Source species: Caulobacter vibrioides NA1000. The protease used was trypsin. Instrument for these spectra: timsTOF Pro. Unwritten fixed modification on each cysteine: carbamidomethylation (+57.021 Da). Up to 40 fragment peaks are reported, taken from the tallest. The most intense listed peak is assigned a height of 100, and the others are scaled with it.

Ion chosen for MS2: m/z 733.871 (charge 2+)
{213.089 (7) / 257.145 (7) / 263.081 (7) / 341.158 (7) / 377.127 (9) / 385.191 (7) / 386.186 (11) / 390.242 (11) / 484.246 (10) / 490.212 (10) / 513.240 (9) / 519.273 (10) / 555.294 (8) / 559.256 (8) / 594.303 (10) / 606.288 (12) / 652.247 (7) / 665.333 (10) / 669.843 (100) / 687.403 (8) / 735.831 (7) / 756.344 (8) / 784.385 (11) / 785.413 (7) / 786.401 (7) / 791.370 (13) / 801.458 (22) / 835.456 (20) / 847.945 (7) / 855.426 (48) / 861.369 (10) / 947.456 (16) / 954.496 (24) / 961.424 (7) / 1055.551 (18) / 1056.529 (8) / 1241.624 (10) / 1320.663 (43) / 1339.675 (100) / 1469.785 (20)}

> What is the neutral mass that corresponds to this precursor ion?
A neutral mass of 1465.727 Da follows from (m/z − 1.00728) × 2.

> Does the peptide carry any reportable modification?
Modifications to report: none.

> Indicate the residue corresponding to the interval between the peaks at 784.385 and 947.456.
Subtraction gives 163.071, which matches the residue mass of tyrosine (Y) (163.063).

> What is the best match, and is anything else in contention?
GAPWTVATYMIEK
Confidence: confident

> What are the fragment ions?
y7 (855.426); y8 (954.496); y9 (1055.551); y10 (1241.624); y11^2 (669.843); b5 (513.240); b8 (784.385); b9 (947.456); y9-H2O^2 (519.273); y11-H2O (1320.663); b6-H2O (594.303); b7-H2O (665.333); internal PWTVA (555.294)

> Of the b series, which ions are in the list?
b5, b8 and b9.

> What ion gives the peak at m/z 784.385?
That peak, m/z 784.385, is b8: the first 8 residues (GAPWTVAT), charge 1+.

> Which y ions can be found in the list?
y7, y8, y9, y10 and y11.

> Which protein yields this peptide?
Uroporphyrinogen decarboxylase (hemE, B8GW41), residues 149 to 161.